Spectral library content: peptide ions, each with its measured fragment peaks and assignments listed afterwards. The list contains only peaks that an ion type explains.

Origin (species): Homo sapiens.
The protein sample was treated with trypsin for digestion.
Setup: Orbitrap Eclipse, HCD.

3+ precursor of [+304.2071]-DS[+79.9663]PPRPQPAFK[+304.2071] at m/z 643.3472
305.213 10 whole tag
351.213 5 int. PPR
420.240 30 b1
451.319 18 y1
489.262 76 b2-H3PO4
574.349 3 y7++
598.387 10 y2
610.688 60 precursor-H3PO4+++
622.874 3 y8++
662.888 9 y9-NH3++
669.424 4 y3
671.400 100 y9++
705.911 16 y10-H3PO4++
766.477 24 y4
991.586 10 y6
Estimated probability: 0.99